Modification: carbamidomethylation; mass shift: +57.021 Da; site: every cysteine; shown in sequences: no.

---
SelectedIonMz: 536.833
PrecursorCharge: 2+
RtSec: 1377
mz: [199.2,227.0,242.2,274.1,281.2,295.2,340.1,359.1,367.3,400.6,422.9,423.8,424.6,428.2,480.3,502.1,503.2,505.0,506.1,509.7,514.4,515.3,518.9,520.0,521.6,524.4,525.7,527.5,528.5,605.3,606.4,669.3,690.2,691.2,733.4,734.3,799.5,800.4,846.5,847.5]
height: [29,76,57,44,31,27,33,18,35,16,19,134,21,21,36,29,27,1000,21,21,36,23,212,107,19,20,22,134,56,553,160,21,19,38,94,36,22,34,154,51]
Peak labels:
199.2,a2
340.1,b3
423.8,y7²⁺
480.3,y8²⁺
605.3,y5
606.4,y5 13C
733.4,y6
734.3,y6 13C
846.5,y7
847.5,y7 13C
Proposed peptide: LLLKPSVM[Oxidation]R
Assignment confidence: strong
Competing matches: none
Formula: C48H89N13O12S; Monoisotopic mass: 1071.6474 Da; Intensity explained: 37%; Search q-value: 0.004; Species: Trypanosoma brucei; Precursor neutral mass: 1071.651 Da; Stretches of unproven order: P5-R9

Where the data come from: In terms of species, the sample is from Trypanosoma brucei. The study examines whether the Trypanosoma brucei zinc-finger protein UMSBP2 acts as a chromatin remodeler. Proteins binding UMSBP2 were captured from cell lysate on an affinity column carrying UMSBP2, eluted with high salt, separated by SDS-PAGE, and gel bands were identified by LC-MS/MS. Conditions of this sample: material: cell lysate; treatment: affinity pull-down with TbUMSBP2 bait; extract: high-salt eluate, SDS-PAGE gel band, tryptic digest. enzyme=trypsin. Acquisition details: instrument LTQ Orbitrap, fragmentation CID. Fragment m/z values are accurate only to about 0.5.